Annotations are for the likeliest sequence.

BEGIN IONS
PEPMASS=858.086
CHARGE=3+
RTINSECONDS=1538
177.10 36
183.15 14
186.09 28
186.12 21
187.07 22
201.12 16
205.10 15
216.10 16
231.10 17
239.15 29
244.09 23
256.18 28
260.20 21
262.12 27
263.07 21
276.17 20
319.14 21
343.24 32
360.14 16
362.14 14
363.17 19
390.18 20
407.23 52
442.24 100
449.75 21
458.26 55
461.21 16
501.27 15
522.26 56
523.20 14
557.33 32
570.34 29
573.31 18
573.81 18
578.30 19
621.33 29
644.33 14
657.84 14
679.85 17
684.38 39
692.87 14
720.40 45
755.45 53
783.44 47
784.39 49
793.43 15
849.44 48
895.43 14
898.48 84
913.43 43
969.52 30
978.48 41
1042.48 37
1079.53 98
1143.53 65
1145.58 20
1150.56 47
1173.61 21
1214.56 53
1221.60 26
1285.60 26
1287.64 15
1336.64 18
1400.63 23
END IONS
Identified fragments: {"260.20": "y2 +IK", "407.23": "y3 +M(+15.99)", "522.26": "y4 +D", "621.33": "y5 +V", "784.39": "y6 +Y", "913.43": "y7 +E", "1042.48": "y8 +E", "1143.53": "y9 +T", "1214.56": "y10 +A", "1285.60": "y11 +A", "256.18": "b2 +VR", "442.24": "b4 +AD", "570.34": "b5 +K", "684.38": "b6 +N", "783.44": "b7 +V", "898.48": "b8 +N(+0.98)", "449.75": "b8^2+", "969.52": "b9 +A", "1173.61": "b11 +GF", "1287.64": "b12 +N", "644.33": "b12^2+", "679.85": "b13^2+ +A", "343.24": "y3-CH4SO", "458.26": "y4-CH4SO", "557.33": "y5-CH4SO", "720.40": "y6-CH4SO", "849.44": "y7-CH4SO", "895.43": "y7-H2O", "978.48": "y8-CH4SO", "1079.53": "y9-CH4SO", "1221.60": "y11-CH4SO", "239.15": "b2-NH3", "578.30": "b11-H2O^2+", "755.45": "a7", "177.10": "internal GF-CO", "186.09": "internal NA", "187.07": "internal AD", "205.10": "internal GF", "231.10": "internal TE", "244.09": "internal N(+0.98)AG", "262.12": "internal FN", "263.07": "internal DM(+15.99)", "319.14": "internal GFN", "360.14": "internal TEE", "362.14": "internal VDM(+15.99)", "390.18": "internal AGFN"}
Candidates, best first:
- VRADKNVN(+0.98)AGFNAATEEYVDM(+15.99)IK	very high
Chemical formula: C110H174N30O39S | Monoisotopic mass: 2571.2275 Da | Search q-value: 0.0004 | Source protein: Chaperonin GroEL (groEL, A0A0K2G9S5) | Taxon: Nitrospira moscoviensis | Precursor neutral mass: 2571.236 Da | Residues whose order the peaks leave open: V1-R2, A3-D4, G10-F11, I22-K23

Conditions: The sample was sourced from Nitrospira moscoviensis. Sample conditions: strain: M-1; genome: NZ_CP011801.1; material: cells; medium: NOB mineral salts medium with nitrite; setting: membrane bioreactor, steady state; extract: membrane protein fraction (DDM solubilised). The peptides come from proteins digested with trypsin. The experiment used Q Exactive as its mass spectrometer.